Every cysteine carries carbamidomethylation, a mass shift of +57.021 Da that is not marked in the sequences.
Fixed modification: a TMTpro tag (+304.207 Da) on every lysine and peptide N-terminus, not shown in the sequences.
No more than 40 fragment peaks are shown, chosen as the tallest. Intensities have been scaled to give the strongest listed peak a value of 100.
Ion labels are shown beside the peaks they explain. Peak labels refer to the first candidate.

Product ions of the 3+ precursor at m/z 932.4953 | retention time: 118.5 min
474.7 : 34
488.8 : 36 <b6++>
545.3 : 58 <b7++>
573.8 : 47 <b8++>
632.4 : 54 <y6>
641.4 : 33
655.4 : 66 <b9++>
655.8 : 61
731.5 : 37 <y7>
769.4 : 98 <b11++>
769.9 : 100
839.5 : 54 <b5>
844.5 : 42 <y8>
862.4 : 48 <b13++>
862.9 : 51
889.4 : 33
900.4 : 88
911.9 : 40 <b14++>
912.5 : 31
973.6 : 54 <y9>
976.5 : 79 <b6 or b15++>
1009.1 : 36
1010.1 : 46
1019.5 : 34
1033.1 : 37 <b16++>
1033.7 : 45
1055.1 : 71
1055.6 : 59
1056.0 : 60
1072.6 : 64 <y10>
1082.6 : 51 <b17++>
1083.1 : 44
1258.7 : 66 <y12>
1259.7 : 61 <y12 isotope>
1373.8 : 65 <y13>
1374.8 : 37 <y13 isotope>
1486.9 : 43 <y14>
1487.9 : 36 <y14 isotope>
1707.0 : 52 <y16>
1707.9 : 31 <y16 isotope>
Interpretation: AVCGFHLGYLDGEVELVTGVVTR
Match confidence: very high
Also possible: none close
Mods: only the fixed ones; Theoretical neutral mass: 2794.4648 Da; Share of listed intensity explained: 60%; Cleavages seen: 12 of 22; Precursor neutral mass: 2794.464 Da

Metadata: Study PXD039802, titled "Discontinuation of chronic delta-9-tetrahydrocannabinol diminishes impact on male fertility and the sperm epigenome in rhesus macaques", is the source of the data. Species: Macaca mulatta. Experimental condition: run type: fraction series; material: seminal fluid; mixed conditions: pre-THC, moderate THC, heavy THC and post-discontinuation samples plus pooled reference. enzyme=trypsin. Measurements were performed with Orbitrap Fusion as the instrument. Fragment m/z values are accurate only to about 0.5.